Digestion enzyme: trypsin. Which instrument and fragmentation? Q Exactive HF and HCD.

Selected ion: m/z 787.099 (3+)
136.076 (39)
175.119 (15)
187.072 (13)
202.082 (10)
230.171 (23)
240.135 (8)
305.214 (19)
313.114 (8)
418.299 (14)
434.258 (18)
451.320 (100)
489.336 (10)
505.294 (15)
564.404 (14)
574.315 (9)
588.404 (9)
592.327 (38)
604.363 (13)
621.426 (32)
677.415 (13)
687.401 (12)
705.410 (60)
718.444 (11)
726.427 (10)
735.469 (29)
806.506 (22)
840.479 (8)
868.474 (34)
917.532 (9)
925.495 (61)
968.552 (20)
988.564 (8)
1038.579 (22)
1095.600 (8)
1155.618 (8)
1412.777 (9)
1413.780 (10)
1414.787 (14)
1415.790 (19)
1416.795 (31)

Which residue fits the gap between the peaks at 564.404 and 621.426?
The residue matching the gap of 57.022 is glycine (G), residue mass 57.021.

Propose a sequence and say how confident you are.
[TMTpro]-EASLYGLGENSQANGIK[TMTpro] - 0.99

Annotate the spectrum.
451.320 = y1, 925.495 = b6, 705.410 = b4, 136.076 = imm. Y, 592.327 = b3, 868.474 = b5, 621.426 = y3, 735.469 = y4, 1038.579 = b7, 806.506 = y5, 305.214 = cleaved tag, 434.258 = b1, 505.294 = b2, 564.404 = y2, 187.072 = internal-GE, 677.415 = a4, 687.401 = b4-H2O, 718.444 = y4-NH3, 202.082 = internal-NS, 574.315 = b3-H2O, 917.532 = y6-NH3, 840.479 = a5, 1095.600 = b8
Probably mixed in: [TMTpro]-LADLEAAPAAVAR [z=2] - 175.119 = y1, 489.336 = b2, 604.363 = b3, 726.427 = y8, 968.552 = y10, 988.564 = b7